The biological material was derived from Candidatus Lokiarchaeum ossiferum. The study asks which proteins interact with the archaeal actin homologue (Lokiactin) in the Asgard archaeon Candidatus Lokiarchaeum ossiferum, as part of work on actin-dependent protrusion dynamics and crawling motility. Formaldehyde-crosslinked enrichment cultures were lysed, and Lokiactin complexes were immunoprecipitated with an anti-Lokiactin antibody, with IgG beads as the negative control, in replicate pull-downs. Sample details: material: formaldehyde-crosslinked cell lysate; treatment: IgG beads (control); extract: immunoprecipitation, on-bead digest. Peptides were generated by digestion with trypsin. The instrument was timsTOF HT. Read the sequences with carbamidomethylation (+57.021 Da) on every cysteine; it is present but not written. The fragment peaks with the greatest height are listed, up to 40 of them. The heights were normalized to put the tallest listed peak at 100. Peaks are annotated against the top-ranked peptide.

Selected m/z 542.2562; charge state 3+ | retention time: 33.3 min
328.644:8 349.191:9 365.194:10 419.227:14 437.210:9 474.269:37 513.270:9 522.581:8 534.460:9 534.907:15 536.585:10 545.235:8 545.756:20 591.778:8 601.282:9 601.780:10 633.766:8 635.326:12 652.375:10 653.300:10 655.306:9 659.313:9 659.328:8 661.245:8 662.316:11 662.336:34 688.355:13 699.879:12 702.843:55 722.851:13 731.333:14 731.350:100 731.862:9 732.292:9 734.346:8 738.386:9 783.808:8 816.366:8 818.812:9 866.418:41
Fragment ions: 474.269 = y4; 662.336 = y6 +GM; 866.418 = y8 +GF; 545.756 = y10++ +HS; 659.328 = y12++ +VQ; 702.843 = y13++ +S; 731.350 = y14++ +G; 816.366 = b8; 601.282 = y11-NH3++; 536.585 = precursor-NH3+++; 365.194 = int VQH; 601.780 = y11-NH3++ isotope
Candidate: YGSVQHSGFGMGIER
How sure: 0.99
Elemental formula: C70H105N21O22S
Mass error: +0.2 ppm
Cleavages seen: 8 of 14
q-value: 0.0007
Measured neutral mass: 1623.747 Da
Order not fixed by the main ion series: V4-Q5, H6-S7, G10-M11, G12-R15